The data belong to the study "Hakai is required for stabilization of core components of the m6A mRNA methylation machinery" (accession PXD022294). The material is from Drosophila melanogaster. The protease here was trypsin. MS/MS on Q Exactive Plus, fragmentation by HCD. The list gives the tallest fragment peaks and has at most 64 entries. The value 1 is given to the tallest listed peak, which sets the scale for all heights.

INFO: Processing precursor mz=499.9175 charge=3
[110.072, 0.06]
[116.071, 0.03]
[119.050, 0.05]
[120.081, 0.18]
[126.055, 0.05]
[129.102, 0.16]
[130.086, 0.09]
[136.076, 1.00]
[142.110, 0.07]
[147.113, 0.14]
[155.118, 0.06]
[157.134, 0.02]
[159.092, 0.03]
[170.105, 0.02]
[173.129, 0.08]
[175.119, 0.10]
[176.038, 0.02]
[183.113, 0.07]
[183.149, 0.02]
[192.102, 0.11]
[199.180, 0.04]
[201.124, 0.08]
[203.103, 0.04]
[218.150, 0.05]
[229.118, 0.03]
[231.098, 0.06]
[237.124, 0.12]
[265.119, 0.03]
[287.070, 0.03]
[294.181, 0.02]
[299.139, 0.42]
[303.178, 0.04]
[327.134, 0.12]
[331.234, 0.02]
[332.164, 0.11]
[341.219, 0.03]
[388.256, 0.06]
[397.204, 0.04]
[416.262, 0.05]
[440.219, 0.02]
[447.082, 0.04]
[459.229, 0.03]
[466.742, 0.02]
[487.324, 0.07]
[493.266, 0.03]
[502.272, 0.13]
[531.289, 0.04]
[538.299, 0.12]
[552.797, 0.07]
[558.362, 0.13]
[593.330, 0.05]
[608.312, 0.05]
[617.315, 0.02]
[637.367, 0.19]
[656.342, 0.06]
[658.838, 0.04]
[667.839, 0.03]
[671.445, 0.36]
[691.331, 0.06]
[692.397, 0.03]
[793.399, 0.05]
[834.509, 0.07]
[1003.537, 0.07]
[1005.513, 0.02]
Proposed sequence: YTETPLHTNFFK
How sure: 99%
Other candidates: nothing close
PTMs: none; Formula: C71H100N16O20; Error: +0.5 ppm; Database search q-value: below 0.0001; Organism: Drosophila melanogaster; Measured neutral mass: 1496.731 Da; Stretches of unproven order: P5-L6, T8-F10
Matched peaks:
y1+	147.113
y2+	294.181
y5+	656.342
y6+	793.399
y6++	397.204
y8+	1003.537
y8++	502.272
y9++	552.797
y10++	617.315
y11++	667.839
b2+	265.119
y1-H2O+	129.102
y1-NH3+	130.086
y8-H2O++	493.266
y10-H2O++	608.312
y11-H2O++	658.838
a2+	237.124
imm H	110.072
imm F	120.081
imm Y	136.076
Probable second peptide in the scan: YYLAVGIAK [z=2] - y2+ 218.150, b2+ 327.134, y3+ 331.234, y4+ 388.256, b3+ 440.219, y5+ 487.324, y6+ 558.362, y7+ 671.445, y8+ 834.509